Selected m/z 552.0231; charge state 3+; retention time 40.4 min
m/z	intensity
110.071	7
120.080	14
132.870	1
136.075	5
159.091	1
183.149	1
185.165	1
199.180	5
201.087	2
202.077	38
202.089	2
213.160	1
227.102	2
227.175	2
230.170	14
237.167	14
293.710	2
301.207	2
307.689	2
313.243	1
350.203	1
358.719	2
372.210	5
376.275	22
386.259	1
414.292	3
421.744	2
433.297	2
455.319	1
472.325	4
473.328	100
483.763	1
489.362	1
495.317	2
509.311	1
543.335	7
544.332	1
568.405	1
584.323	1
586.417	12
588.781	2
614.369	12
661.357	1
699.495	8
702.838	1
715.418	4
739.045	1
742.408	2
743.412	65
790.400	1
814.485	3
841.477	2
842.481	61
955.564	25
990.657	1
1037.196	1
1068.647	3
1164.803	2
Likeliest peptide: [+229.1629]-AVE[+14.0157]AEVIILPK[+229.1629]
How sure: 0.60
Labelled peaks:
y2 473.328
b5 743.412
b6 842.481
b7 955.564
y1 376.275
y2 2+ 237.167
whole tag 230.170
b4 614.369
y3 586.417
y4 699.495
b3 543.335
internal II-CO 199.180
a5 715.418
a6 814.485
b8 1068.647
internal II 227.175
b1 301.207
internal AE 201.087
y3 2+ 293.710
internal VI 213.160
y2-H2O 455.319
internal VI-CO 185.165
y3-H2O 568.405

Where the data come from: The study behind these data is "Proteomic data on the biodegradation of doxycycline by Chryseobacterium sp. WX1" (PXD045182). Taxonomy: Chryseobacterium sp. P567. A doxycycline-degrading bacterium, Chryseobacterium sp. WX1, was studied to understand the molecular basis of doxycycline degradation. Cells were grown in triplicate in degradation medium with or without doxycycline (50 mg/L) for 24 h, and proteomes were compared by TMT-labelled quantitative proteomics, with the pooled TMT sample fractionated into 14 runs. Conditions of this sample: strain: WX1; material: cells; time: 24 h; medium: doxycycline degradation medium. Proteolysis was carried out with trypsin. Which instrument and fragmentation? Orbitrap Exploris 480 and HCD.